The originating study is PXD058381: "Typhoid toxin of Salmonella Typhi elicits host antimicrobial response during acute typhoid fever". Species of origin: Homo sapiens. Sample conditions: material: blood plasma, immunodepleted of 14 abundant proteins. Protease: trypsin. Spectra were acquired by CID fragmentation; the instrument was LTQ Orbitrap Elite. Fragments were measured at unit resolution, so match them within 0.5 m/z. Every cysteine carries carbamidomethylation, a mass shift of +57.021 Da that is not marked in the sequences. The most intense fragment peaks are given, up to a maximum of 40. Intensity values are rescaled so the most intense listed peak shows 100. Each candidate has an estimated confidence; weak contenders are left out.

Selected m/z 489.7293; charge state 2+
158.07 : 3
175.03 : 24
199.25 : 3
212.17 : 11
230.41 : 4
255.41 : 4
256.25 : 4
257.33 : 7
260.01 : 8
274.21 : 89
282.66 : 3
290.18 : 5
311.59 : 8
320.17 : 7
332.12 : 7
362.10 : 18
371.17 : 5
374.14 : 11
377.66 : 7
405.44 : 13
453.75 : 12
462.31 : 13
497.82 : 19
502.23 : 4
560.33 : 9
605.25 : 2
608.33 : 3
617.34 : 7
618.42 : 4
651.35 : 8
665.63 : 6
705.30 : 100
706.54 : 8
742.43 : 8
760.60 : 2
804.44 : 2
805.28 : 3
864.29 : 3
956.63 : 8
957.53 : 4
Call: TGDTSDQVR, high
Modifications: none
Calculated monoisotopic mass: 977.4414 Da
Mass error: +2.7 ppm
Share of listed intensity explained: 50%
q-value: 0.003
Specificity: one end was not made by the enzyme
Order taken from the database: T1-S5, D6-V8
Interpreted peaks:
- y1-NH3, 158.07
- y1, 175.03
- y2 or b3, 274.21
- b5, 462.31
- y6 or b7, 705.30
- b8, 804.44